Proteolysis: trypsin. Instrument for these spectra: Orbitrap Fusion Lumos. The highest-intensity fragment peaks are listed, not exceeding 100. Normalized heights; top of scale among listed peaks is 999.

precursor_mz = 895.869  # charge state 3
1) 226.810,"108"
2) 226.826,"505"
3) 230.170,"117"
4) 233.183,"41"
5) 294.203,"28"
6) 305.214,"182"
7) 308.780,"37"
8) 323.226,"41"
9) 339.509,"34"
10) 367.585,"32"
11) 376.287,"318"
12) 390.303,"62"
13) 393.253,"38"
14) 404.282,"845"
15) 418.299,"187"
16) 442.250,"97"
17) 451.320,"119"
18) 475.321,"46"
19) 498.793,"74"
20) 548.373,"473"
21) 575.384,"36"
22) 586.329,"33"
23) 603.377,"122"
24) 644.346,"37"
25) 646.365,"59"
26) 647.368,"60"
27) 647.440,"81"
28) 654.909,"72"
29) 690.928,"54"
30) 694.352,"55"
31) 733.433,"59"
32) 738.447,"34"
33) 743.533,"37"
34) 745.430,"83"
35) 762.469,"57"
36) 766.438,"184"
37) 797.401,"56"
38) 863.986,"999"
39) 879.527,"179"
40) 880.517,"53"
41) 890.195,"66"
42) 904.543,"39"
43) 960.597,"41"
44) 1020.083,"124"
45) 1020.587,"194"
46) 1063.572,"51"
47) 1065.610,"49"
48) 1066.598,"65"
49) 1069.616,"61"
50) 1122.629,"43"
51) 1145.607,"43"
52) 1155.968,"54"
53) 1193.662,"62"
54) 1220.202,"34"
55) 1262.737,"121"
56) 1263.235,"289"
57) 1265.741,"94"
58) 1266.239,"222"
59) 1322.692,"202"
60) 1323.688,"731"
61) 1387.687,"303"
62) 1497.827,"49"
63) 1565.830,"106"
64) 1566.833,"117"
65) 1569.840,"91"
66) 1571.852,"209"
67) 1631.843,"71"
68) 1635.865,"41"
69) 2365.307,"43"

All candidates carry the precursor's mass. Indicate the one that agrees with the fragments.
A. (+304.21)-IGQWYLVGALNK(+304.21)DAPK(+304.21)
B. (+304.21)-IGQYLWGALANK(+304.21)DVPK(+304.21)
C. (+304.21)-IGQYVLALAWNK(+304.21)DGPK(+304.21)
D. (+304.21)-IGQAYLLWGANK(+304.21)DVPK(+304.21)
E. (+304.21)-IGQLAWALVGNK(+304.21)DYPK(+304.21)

Choose B, (+304.21)-IGQYLWGALANK(+304.21)DVPK(+304.21). The b and y ion matches total 7 for A, 15 for B, 8 for C, 10 for D and 6 for E.

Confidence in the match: 99%
Assignments: 451.320 y(1)+, 548.373 y(2)+, 647.440 y(3)+, 762.469 y(4)+, 654.909 y(6)++, 418.299 b(1)+, 475.321 b(2)+, 603.377 b(3)+, 766.438 b(4)+, 879.527 b(5)+, 1065.610 b(6)+, 1122.629 b(7)+, 1193.662 b(8)+, 1020.083 b(13)++, 1069.616 b(14)++, 390.303 a(1)+, 575.384 a(3)+, 738.447 a(4)+, 890.195 prec-NH3+++, 305.214 tag ion, 1020.587 b(13)++ isotope